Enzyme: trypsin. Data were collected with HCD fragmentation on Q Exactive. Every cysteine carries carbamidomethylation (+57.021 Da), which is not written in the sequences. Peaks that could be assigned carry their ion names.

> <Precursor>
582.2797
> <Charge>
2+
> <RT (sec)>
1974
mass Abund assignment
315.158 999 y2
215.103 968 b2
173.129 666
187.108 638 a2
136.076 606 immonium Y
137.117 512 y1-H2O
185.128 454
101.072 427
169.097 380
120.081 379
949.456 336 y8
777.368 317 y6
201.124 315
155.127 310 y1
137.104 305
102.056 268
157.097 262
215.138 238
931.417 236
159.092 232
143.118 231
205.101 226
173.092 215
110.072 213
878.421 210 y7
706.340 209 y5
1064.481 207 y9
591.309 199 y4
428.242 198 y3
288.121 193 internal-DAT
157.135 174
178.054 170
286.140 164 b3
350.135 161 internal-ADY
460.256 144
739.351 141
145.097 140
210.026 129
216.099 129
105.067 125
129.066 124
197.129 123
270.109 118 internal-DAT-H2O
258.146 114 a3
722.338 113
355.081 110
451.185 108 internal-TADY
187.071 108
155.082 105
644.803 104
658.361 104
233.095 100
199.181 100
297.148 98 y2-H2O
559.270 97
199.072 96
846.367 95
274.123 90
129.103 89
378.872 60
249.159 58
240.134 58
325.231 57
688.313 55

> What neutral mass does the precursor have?
1162.545 Da, obtained as 2 × (m/z − 1.00728).

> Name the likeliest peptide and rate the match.
VDATADYICK(+8.01) [99%]

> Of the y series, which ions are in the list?
y1, y2, y3, y4, y5, y6, y7, y8 and y9.

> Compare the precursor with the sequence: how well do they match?
Theory gives m/z 582.2783; the error is then +2.5 ppm.

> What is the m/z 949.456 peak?
The ion y8 gives the peak at m/z 949.456; it corresponds to the last 8 residues (ATADYICK), charge 1+.

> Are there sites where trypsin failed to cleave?
None.